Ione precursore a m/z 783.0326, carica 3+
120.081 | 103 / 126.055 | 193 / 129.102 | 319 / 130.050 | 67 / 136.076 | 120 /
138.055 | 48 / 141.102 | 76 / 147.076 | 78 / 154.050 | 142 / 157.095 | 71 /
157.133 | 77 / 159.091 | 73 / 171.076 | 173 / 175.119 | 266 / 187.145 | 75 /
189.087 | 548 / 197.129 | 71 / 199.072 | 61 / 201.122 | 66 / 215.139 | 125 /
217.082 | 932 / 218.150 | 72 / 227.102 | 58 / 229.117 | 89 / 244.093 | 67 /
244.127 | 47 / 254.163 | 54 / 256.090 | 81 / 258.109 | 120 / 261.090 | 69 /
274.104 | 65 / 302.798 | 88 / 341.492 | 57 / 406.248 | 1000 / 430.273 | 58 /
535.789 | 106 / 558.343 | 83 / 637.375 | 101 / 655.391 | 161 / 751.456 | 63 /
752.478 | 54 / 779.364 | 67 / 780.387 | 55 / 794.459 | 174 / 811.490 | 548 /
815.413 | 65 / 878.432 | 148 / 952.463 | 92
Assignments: 175.12 is y1 +R | 430.27 is y4 +AIA | 811.49 is y7 +PRQ | 406.25 is y7++ | 535.79 is y10++ +GSD | 217.08 is b2 +SE | 794.46 is y7-NH3 | 199.07 is b2-H2O | 189.09 is a2 | 201.12 is internal ID-CO | 229.12 is internal ID | 244.09 is internal GDA | 254.16 is internal PR | 256.09 is internal DTG-H2O | 261.09 is internal ME | 274.10 is internal DTG | 637.38 is internal PRQAIA
Ranked matches:
1. SEIDTGDAMEIDGSDPRQAIAR (confidence 90%)
Calculated monoisotopic mass: 2346.0758 Da

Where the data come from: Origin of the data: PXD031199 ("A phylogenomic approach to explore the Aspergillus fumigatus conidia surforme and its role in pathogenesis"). Sample conditions: material: conidial surface peptides (trypsin shaving); medium: potato dextrose agar. The sample was digested using trypsin. MS instrument: Q Exactive HF.